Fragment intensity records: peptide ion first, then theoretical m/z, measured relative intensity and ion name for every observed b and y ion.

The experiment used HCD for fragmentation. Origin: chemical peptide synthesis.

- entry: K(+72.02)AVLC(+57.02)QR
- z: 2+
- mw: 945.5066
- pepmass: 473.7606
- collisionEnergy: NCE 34
m/z	интенсивность	отнесение
175.119	82	y1
272.160	100	b2
303.178	23	y2
371.229	87	b3

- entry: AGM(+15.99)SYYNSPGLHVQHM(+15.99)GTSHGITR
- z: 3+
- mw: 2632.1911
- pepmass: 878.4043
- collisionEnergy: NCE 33
m/z	интенсивность	отнесение
175.119	30	y1
276.101	43	b3
276.167	15	y2
363.133	21	b4
446.272	14	y4
526.197	13	b5
556.767	13	y10^2
583.331	13	y5
670.363	14	y6
689.260	7	b6
738.860	21	y13^2
795.402	9	y14^2
823.913	23	y15^2
828.432	36	y8
872.439	100	y16^2
915.955	45	y17^2
972.977	59	y18^2
975.468	19	y9
1054.508	64	y19^2
1112.527	23	y10
1136.040	22	y20^2
1179.523	22	b22^2
1179.556	22	y21^2
1240.585	23	y11
1339.654	9	y12
1476.712	10	y13

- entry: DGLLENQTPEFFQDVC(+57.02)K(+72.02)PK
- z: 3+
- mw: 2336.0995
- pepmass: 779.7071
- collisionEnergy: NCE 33
m/z	интенсивность	отнесение
147.113	21	y1
173.056	12	b2
244.166	89	y2
286.140	100	b3
399.224	18	b4
444.282	58	y3
528.266	16	b5
642.309	8	b6
770.368	16	b7
871.416	37	b8
1097.511	16	b10
1244.579	9	b11
1391.648	8	b12